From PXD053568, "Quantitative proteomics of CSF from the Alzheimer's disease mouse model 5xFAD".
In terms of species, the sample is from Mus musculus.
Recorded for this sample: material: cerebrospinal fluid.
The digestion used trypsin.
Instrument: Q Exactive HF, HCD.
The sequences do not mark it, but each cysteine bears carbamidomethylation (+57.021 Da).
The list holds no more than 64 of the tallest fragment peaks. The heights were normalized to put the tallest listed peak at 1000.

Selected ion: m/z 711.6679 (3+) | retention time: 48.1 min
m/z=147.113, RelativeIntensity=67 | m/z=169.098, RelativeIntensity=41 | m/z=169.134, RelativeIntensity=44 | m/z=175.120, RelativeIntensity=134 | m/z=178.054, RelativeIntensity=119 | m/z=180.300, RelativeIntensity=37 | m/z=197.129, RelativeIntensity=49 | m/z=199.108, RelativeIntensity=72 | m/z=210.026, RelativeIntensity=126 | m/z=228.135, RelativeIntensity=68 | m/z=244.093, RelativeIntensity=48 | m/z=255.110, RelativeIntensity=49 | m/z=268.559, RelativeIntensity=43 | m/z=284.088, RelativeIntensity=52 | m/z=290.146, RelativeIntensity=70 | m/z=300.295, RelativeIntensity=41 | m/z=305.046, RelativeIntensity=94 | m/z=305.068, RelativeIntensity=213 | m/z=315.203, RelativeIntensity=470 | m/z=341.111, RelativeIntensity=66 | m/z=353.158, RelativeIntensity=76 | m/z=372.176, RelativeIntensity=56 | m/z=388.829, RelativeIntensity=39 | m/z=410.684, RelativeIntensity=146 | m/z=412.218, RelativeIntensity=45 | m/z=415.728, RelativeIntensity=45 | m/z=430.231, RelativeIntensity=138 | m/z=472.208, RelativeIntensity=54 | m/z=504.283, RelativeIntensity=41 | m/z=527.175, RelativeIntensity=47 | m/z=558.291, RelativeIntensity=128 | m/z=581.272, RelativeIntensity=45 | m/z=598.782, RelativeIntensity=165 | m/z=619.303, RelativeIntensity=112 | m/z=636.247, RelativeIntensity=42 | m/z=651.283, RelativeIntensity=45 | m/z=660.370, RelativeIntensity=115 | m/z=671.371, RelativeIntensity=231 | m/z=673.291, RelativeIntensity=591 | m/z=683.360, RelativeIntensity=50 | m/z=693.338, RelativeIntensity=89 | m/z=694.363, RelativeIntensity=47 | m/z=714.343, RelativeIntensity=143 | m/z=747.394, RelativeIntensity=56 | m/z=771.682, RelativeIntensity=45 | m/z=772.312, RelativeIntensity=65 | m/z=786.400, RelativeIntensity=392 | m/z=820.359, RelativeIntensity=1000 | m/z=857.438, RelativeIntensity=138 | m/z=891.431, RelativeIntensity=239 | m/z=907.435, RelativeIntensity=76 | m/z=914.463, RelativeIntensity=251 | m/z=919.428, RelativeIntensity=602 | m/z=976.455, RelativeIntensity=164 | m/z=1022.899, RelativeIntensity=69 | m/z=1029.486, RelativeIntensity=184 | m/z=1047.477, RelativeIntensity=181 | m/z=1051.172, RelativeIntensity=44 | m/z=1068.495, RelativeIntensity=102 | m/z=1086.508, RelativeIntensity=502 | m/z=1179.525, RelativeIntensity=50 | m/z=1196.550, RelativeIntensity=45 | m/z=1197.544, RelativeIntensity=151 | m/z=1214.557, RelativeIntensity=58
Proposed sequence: ARENSDFVQGN[+0.9840]GADLQDPAK - very high
Chemical formula: C88H137N27O35
Mass error: +2.3 ppm
Share of listed intensity explained: 69%
Backbone bonds with an ion: 13 of 19
Observed mass: 2131.982 Da
Order not fixed by the main ion series: A1-D6, P18-A19
Labelled peaks:
b7 820.359
b8 919.428
b6 673.291
y11 1086.508
y3 315.203
y7 786.400
y9 914.463
a8 891.431
y6 671.371
y10 1029.486
b9 1047.477
y12-H2O 2+ 598.782
y12-NH3 1197.544
b7 2+ 410.684
y8 857.438
y4 430.231
y5 558.291
y11-H2O 1068.495
VQ internal 228.135
y1 147.113
y12 1214.557
DLQD internal 472.208
EN internal 244.093
y12-H2O 1196.550
y4-H2O 412.218
PA internal 169.098